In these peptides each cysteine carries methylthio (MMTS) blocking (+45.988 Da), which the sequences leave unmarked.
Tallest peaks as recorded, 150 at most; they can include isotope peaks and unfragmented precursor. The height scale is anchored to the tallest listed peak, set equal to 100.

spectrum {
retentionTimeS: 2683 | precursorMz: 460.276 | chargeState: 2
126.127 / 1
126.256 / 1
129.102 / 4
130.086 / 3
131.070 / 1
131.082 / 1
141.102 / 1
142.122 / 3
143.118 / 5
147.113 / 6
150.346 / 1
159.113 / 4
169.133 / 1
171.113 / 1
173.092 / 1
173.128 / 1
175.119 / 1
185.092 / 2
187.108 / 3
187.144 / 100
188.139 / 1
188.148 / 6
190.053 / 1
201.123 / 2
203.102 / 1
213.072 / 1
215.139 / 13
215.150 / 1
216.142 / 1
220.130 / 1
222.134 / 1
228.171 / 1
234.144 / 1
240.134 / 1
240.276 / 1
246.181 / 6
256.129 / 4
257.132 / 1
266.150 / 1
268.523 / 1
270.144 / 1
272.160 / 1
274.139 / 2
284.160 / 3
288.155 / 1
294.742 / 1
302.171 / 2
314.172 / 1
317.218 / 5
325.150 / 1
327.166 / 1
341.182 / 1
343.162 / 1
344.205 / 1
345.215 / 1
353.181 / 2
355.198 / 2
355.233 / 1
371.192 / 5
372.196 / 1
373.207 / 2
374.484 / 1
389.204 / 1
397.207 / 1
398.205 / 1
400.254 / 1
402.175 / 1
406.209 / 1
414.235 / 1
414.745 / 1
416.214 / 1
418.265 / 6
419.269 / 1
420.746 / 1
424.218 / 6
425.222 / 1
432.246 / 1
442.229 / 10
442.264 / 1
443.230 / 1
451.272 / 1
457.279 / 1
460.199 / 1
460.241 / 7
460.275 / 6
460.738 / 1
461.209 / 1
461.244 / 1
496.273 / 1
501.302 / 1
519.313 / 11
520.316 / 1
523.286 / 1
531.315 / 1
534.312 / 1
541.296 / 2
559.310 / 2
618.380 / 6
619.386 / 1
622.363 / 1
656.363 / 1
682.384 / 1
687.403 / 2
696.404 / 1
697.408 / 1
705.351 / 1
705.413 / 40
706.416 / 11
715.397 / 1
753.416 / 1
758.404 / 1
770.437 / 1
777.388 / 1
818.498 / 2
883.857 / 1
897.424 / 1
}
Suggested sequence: TLSVTTAVK (prob. 0.99)
Modified residues: none | Calculated mass: 918.5386 Da | Matched intensity: 77% | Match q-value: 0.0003 | Precursor neutral mass: 918.537 Da
Peak labels: 129.102 y1-H2O, 130.086 y1-NH3, 143.118 int(AV-CO), 147.113 y1, 159.113 int(SV-CO), 171.113 int(AV), 173.092 int(TA), 185.092 int(TT-H2O), 187.108 int(SV), 187.144 a2, 188.148 a2 isotope, 201.123 y4-NH3++, 203.102 int(TT), 215.139 b2, 216.142 b2 isotope, 228.171 y2-H2O, 246.181 y2, 256.129 int(TTA-H2O), 257.132 int(TTA-H2O) isotope, 270.144 int(SVT-H2O), 272.160 int(TAV), 274.139 int(TTA), 284.160 b3-H2O, 288.155 int(SVT), 302.171 b3, 317.218 y3, 344.205 y7-H2O++, 373.207 int(VTTA), 389.204 int(SVTT), 400.254 y4-H2O, 418.265 y4, 419.269 y4 isotope, 451.272 parent-H2O++, 460.275 parent++, 501.302 y5-H2O, 519.313 y5, 520.316 y5 isotope, 618.380 y6, 619.386 y6 isotope, 656.363 b7-H2O, 687.403 y7-H2O, 705.413 y7, 706.416 y7 isotope, 818.498 y8

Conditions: Sampled organism(s): Marchantia polymorpha. Digestion enzyme: trypsin. The peptide ions were fragmented by HCD; the mass spectrometer was Orbitrap Exploris 480.